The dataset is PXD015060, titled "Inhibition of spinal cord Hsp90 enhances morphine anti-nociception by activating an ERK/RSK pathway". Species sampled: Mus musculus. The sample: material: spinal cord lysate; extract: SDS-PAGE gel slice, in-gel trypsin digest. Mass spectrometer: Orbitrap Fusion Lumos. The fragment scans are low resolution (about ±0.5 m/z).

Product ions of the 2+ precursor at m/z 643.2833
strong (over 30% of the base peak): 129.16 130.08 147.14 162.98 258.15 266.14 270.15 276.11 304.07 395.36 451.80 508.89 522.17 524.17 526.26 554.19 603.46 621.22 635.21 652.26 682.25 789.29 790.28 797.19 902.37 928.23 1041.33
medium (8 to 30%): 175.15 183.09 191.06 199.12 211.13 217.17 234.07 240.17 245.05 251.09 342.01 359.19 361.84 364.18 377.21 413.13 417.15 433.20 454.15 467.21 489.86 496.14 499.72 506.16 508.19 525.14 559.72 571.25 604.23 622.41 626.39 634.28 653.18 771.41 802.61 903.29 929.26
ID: S(ph)CLLHQFTEK, 0.99
Modifications: phosphorylation on S1
Monoisotopic mass: 1284.5574 Da
Share of listed intensity explained: 35%
Protein: Ras-related protein Rab-14 (Rab14, Q91V41)
Residues: 25-34
Protein's organism: Mus musculus
Neutral mass: 1284.552 Da
Residues the ladder does not order: none
Ions assigned:
y1 147.14
y2 276.11
y3-H2O 359.19
y3 377.21
y6^2+ 395.36
y7^2+ 451.80
y4-H2O 506.16
y8^2+ 508.19
y4 524.17
y4 M+1 525.14
y9^2+ 559.72
y5 652.26
y5 M+1 653.18
y6 789.29
y6 M+1 790.28
y7 902.37
y7 M+1 903.29
b9-H3PO4 1041.33